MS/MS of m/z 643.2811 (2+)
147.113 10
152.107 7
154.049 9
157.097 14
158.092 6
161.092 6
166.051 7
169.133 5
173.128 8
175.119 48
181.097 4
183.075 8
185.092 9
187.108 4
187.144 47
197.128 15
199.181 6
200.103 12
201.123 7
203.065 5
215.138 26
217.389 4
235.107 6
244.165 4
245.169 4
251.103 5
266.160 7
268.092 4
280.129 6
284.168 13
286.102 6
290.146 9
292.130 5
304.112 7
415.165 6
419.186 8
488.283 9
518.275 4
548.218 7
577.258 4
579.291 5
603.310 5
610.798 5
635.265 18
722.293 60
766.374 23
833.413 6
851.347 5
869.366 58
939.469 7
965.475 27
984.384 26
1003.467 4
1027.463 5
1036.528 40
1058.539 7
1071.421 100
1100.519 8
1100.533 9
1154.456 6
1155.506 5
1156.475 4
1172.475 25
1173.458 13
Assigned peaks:
m/z 175.119: y1
m/z 290.146: y2
m/z 419.186: y3
m/z 635.265: y5
m/z 722.293: y6
m/z 869.366: y7
m/z 984.384: y8
m/z 1071.421: y9
m/z 1172.475: y10
m/z 215.138: b2
m/z 158.092: y1-NH3
m/z 851.347: y7-H2O
m/z 1154.456: y10-H2O
m/z 197.128: b2-H2O
m/z 187.144: a2
m/z 203.065: int. SD
m/z 235.107: int. FS
m/z 286.102: int. TSD-H2O
m/z 304.112: int. TSD
Proposed peptides:
  ITSDFSSEEDR: 0.99
Mods: none
Chemical formula: C52H80N14O24
Monoisotopic mass: 1284.5470 Da
Precursor mass error: +0.5 ppm
Matched intensity: 57%
Bonds covered: 9 of 10
Protein: Nesprin-2 (SYNE2, Q8WXH0)
Location: 1137-1147
Order taken from the database: S7-E8

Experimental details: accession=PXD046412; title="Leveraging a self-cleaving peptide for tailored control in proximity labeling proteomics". Organism: Homo sapiens. The study tests a T2A self-cleaving peptide and a non-cleavable mutant as matched controls for TurboID proximity labeling, so that the protein of interest is present in both experimental and control setups. It is applied to find interactors of the glucocorticoid receptor and the SARS-CoV-2 nucleocapsid and NSP7 proteins in doxycycline-inducible human cells. Recorded for this sample: material: cells; extract: streptavidin pull-down of biotinylated proteins. The enzyme used for digestion was trypsin. MS/MS acquired on Q Exactive HF. Note that fragments of known charge are reported as if singly charged.